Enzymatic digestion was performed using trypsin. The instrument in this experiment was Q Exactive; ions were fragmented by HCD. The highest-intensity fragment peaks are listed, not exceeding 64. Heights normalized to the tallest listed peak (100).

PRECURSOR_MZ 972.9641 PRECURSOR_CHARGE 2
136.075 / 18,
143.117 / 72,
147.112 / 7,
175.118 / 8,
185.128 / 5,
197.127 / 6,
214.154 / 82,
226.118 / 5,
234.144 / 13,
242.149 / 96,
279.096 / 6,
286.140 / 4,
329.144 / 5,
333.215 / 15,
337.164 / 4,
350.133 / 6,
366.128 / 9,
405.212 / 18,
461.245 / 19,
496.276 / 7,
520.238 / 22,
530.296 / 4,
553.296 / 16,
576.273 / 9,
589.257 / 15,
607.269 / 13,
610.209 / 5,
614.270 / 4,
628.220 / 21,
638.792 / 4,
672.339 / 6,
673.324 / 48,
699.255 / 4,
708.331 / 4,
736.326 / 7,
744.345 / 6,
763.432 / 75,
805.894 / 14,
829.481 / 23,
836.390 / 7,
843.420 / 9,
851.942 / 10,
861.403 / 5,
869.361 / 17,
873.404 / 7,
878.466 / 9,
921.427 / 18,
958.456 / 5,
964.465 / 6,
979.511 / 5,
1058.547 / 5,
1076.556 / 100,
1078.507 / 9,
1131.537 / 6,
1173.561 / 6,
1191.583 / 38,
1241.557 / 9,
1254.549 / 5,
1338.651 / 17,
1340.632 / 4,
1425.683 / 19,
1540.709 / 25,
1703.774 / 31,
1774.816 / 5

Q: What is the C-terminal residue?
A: Lysine, i.e. K.

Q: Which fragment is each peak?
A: 147.112: y1 +K; 234.144: y2 +S; 333.215: y3 +V; 496.276: y4 +Y; 553.296: y5 +G; 763.432: y7 +PL; 878.466: y8 +D; 979.511: y9 +T; 1076.556: y10 +P; 1191.583: y11 +D; 1338.651: y12 +F; 1425.683: y13 +S; 1540.709: y14 +D; 1703.774: y15 +Y; 1774.816: y16 +A; 242.149: b2 +(+57.02)-LA; 405.212: b3 +Y; 520.238: b4 +D; 607.269: b5 +S; 869.361: b7 +FD; 1058.547: y10-H2O; 589.257: b5-H2O; 736.326: b6-H2O; 143.117: a1; 214.154: a2; 279.096: internal YD; 350.133: internal AYD; 366.128: internal YDS; 530.296: internal PLGYV; 136.075: imm. Y

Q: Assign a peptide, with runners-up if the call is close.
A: (+57.02)-LAYDSFDPTDPLGYVSK
Probability correct: 85%
Competing matches: anything else 15%

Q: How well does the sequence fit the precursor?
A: Computed m/z 972.9649, giving -0.8 ppm error.

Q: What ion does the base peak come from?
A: The ion y10 gives the peak at m/z 1076.556; it corresponds to the last 10 residues (PTDPLGYVSK), charge 1+.